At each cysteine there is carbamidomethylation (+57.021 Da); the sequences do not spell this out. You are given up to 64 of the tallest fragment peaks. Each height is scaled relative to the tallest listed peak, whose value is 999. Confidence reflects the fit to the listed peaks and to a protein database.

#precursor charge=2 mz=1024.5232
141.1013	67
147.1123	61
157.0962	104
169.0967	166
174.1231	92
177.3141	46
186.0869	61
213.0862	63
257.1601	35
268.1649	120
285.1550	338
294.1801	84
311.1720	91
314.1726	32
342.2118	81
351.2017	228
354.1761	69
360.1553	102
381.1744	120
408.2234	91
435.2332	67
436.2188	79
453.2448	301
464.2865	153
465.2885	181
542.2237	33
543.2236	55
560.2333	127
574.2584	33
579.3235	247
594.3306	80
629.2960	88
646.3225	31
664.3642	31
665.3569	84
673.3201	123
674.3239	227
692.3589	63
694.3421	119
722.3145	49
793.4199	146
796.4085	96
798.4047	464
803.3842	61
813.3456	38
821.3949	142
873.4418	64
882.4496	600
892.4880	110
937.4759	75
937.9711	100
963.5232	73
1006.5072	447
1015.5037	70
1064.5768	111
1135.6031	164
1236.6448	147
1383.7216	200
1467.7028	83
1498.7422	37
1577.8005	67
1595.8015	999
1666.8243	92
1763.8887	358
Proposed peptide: VGQPAPDFTATAVVDREFK
Estimated probability: 0.99
Calculated monoisotopic mass: 2047.0375 Da; Precursor error: -2.7 ppm; Bond coverage: 16 of 18; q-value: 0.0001; Residues whose order the peaks leave open: V1-G2, R16-E17
Ions assigned: 147.1123: y1, 294.1801: y2, 579.3235: y4, 694.3421: y5, 793.4199: y6, 892.4880: y7, 963.5232: y8, 1064.5768: y9, 1135.6031: y10, 1236.6448: y11, 1383.7216: y12, 692.3589: y12^2, 1498.7422: y13, 1595.8015: y14, 798.4047: y14^2, 1666.8243: y15, 1763.8887: y16, 882.4496: y16^2, 157.0962: b2, 285.1550: b3, 453.2448: b5, 1577.8005: y14-H2O, 873.4418: y16-H2O^2, 937.4759: y17-H2O^2, 937.9711: y17-NH3^2, 435.2332: b5-H2O, 436.2188: b5-NH3, 257.1601: a3, 141.1013: int. PA-CO, 169.0967: int. PA, 186.0869: int. GQ, 213.0862: int. PD, 314.1726: int. VVD, 354.1761: int. GQPA, 360.1553: int. PDF, 381.1744: int. PAPD

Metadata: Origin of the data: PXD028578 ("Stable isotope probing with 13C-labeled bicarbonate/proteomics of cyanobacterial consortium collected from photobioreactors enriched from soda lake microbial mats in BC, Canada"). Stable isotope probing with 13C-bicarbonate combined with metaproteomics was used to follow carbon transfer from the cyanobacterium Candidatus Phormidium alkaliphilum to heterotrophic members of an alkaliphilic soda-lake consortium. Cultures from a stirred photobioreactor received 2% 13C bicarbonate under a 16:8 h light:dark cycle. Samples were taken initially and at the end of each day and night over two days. Conditions of this sample: organism: cyanobacterial consortium (Candidatus Phormidium alkaliphilum with heterotrophic bacteria); material: cell pellet; treatment: 13C-bicarbonate (2% 13C); setting: stirred photobioreactor, 16:8 h light:dark. Digestion: trypsin. Spectra were acquired by HCD fragmentation; the instrument was Q Exactive.